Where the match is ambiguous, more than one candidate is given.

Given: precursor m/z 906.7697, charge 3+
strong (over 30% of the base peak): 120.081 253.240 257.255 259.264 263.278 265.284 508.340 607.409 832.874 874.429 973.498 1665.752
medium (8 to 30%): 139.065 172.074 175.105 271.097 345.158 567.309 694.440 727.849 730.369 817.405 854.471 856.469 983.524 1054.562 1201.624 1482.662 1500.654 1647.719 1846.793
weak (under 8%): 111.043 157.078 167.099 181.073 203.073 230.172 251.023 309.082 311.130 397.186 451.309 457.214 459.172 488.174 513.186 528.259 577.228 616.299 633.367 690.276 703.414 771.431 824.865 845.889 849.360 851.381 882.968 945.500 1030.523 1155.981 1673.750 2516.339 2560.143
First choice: [TMTpro]-FDYSGVGNSDGNFAEC[Carbamidomethyl]SVGK[TMTpro] [0.99]
Mods: a TMTpro tag on the N-terminus, carbamidomethylation on C16 and a TMTpro tag on K20 | Calculated monoisotopic mass: 2717.2888 Da | Matched intensity: 37% | Bonds covered: 13 of 19
Assignments: 508.340 y2, 607.409 y3, 694.440 y4, 854.471 y5, 983.524 y6, 1054.562 y7, 1201.624 y8, 567.309 b2, 730.369 b3, 817.405 b4, 874.429 b5, 973.498 b6, 1030.523 b7, 1500.654 b12-NH3, 1647.719 b13-NH3, 1846.793 b15-H2O, 945.500 a6, 120.081 immonium F

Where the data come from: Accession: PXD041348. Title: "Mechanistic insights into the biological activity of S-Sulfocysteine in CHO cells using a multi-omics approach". The material is from Cricetulus griseus. Experimental condition: run type: fraction series; strain: CHO-K1 GS; material: cells; extract: tryptic peptides, high pH reversed-phase fraction; fraction: fraction 3. The peptides result from digestion with trypsin. Acquired on timsTOF Pro.